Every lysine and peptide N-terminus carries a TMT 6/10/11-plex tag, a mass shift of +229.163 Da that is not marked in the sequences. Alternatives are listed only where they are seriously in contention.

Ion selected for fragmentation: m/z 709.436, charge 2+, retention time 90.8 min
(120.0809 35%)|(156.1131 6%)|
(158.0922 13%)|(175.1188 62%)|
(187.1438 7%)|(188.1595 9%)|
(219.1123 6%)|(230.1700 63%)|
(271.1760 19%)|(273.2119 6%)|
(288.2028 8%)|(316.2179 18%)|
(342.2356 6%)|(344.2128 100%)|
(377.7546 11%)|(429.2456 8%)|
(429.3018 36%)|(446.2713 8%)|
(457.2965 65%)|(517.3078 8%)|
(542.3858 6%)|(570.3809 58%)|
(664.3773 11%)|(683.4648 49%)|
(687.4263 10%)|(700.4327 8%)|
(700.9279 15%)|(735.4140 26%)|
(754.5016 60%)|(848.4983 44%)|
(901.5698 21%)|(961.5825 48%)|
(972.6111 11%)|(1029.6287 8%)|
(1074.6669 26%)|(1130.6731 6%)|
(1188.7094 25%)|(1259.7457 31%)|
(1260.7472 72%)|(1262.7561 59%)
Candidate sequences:
1. NIILAFAGTLR, 0.99
Calculated mass: 1416.8656 Da; Share of listed intensity explained: 78%; Bond coverage: 10 of 10; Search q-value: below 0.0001; From protein: Glycogen debranching enzyme (AGL, A8BQB4); Residues: 1123-1133; Measured neutral mass: 1416.857 Da
What each peak is: b1+ 344.2128 | b2+ 457.2965 | whole tag 230.1700 | y1+ 175.1188 | b5+ 754.5016 | b3+ 570.3809 | b4+ 683.4648 | y9+ 961.5825 | y8+ 848.4983 | a2+ 429.3018 | Imm-F 120.0809 | y10+ 1074.6669 | y7+ 735.4140 | b6+ 901.5698 | y2-NH3+ 271.1760 | a1+ 316.2179 | precursor-NH3++ 700.9279 | y1-NH3+ 158.0922 | y6+ 664.3773 | b7+ 972.6111 | y5+ 517.3078 | y4-NH3+ 429.2456 | y2+ 288.2028 | b8+ 1029.6287 | precursor-H2O++ 700.4327 | y4+ 446.2713 | b9+ 1130.6731 | int. AF 219.1123 | a3+ 542.3858

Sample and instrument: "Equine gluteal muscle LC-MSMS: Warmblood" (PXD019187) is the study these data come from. The specimen is from Equus caballus. Sample details: strain: Warmblood; material: gluteus medius muscle; mixed groups: myofibrillar myopathy and control horses in one TMT10 set; extract: RIPA buffer protein extract, tryptic peptides. The sample was digested using trypsin. Measurements were performed with Q Exactive HF as the instrument.